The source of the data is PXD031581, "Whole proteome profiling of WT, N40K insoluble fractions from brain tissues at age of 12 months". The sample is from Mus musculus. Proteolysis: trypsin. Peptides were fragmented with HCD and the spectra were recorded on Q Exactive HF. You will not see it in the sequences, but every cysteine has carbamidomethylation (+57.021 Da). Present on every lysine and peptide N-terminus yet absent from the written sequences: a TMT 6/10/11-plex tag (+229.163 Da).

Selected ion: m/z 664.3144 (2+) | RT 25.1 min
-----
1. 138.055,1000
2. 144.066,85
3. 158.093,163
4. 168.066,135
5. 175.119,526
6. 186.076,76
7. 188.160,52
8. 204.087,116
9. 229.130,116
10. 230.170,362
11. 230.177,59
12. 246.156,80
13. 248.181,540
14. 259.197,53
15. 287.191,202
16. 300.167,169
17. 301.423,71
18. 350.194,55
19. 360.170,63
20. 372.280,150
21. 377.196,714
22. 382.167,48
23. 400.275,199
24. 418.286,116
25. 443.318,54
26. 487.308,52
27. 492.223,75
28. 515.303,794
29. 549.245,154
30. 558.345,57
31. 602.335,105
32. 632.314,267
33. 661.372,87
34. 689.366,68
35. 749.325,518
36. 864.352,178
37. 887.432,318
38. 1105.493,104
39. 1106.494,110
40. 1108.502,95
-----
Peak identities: y1-NH3 = 158.093 | y1 = 175.119 | y2-NH3 = 229.130 | whole tag = 230.170 | y2 = 246.156 | a1 = 259.197 | b1 = 287.191 | y3-NH3 = 360.170 | a2 = 372.280 | y3 = 377.196 | b2 = 400.275 | a3 = 487.308 | y4 = 492.223 | b3 = 515.303 | b4 = 602.335 | p-CH4SO++ = 632.314 | a5 = 661.372 | b5 = 689.366 | y7-CH4SO = 749.325 | y8-CH4SO = 864.352 | b7-CH4SO = 887.432
Proposed peptide: GLN[+0.9840]SSM[+15.9949]DMAR (0.99)
Modifications: deamidation on N3 and oxidation on M6
Formula: C49[13C]4H91N14[15N]O20S2
Monoisotopic mass: 1326.6111 Da
Precursor error: +2.4 ppm
Share of listed intensity explained: 62%
Cleavages seen: 9 of 9
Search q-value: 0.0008
Source protein: Ras/Rap GTPase-activating protein SynGAP (Syngap1, F6SEU4)
Protein's organism: Mus musculus
Neutral mass: 1326.614 Da
Order not fixed by the main ion series: none